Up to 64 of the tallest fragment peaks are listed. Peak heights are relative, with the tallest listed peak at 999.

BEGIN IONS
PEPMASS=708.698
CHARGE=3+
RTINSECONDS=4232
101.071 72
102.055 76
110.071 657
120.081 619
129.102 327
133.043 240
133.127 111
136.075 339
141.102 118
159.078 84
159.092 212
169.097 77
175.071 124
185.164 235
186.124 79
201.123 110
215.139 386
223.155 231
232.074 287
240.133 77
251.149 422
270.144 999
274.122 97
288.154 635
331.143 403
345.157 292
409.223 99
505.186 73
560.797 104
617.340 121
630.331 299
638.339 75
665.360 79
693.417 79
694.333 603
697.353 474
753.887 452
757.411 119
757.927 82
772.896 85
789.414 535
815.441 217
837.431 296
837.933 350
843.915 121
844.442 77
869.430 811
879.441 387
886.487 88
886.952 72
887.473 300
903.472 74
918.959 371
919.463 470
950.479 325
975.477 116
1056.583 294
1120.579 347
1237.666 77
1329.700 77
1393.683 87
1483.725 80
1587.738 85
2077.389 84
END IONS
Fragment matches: [(694.333, "y6"), (879.441, "y8 +GK"), (950.479, "y9 +A"), (1120.579, "y11 +GL"), (560.797, "y11++"), (617.340, "y12++ +L"), (1393.683, "y13 +C[Carbamidomethyl]"), (697.353, "y13++"), (753.887, "y14++ +I"), (789.414, "y15++ +A"), (869.430, "y16++ +C[Carbamidomethyl]"), (918.959, "y17++ +V"), (175.071, "b2 +SS"), (288.154, "b3 +I"), (975.477, "b19++"), (630.331, "y6-CH4SO"), (815.441, "y8-CH4SO"), (886.487, "y9-CH4SO"), (1056.583, "y11-CH4SO"), (1329.700, "y13-CH4SO"), (757.411, "y15-CH4SO++"), (837.431, "y16-CH4SO++"), (270.144, "b3-H2O"), (141.102, "PA-CO internal"), (169.097, "PA internal"), (186.124, "GK internal"), (201.123, "SI internal"), (232.074, "C[Carbamidomethyl]A internal"), (274.122, "IC[Carbamidomethyl] internal"), (331.143, "VC[Carbamidomethyl]A internal"), (345.157, "C[Carbamidomethyl]AI internal"), (505.186, "C[Carbamidomethyl]AIC[Carbamidomethyl] internal"), (120.081, "imm. F"), (133.043, "imm. C(cam)"), (837.933, "y16-CH4SO++ isotope"), (919.463, "y17++ isotope")]
Sequence: SSIVC[Carbamidomethyl]AIC[Carbamidomethyl]LGLAGKPAFM[Oxidation]GR (99%)
Modified residues: carbamidomethylation on C5, carbamidomethylation on C8 and oxidation on M18
Formula: C91H154N26O26S3
Share of listed intensity explained: 70%
Bonds covered: 12 of 19
Neutral mass: 2123.072 Da

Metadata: Organism of origin: Homo sapiens. Proteins were proteolysed with trypsin. How were the ions fragmented? By HCD.